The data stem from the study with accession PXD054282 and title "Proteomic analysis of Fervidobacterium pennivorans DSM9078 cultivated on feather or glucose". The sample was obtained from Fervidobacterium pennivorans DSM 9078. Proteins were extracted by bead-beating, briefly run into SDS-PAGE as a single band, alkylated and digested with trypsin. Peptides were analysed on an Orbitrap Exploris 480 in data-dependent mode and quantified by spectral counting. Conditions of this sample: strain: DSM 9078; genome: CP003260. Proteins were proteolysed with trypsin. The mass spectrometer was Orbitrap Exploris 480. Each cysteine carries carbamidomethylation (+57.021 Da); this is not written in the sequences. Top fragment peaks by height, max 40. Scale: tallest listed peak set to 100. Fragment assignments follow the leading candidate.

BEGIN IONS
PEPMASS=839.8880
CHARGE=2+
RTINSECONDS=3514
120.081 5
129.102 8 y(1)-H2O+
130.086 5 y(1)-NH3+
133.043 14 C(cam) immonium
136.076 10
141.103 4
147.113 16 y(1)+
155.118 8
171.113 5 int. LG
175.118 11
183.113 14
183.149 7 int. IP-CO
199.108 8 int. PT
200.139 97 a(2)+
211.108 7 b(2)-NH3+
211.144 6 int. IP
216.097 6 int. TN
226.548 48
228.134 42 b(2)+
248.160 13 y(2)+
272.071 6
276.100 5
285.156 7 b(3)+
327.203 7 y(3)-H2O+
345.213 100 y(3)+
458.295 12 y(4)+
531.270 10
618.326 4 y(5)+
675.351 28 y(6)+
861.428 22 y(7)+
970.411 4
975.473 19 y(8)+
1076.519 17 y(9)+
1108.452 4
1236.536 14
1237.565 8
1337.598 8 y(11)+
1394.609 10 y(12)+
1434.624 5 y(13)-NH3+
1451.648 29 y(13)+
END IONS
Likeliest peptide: NLGGTCTNWGCIPTK (99%)
Theoretical neutral mass: 1677.7603 Da
Mass error: +0.7 ppm
Share of listed intensity explained: 77%
Cleavages seen: 12 of 14
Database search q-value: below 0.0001
From protein: Dihydrolipoyl dehydrogenase (Ferpe_0825, H9UBP8)
Order not fixed by the main ion series: N1-L2, T5-C6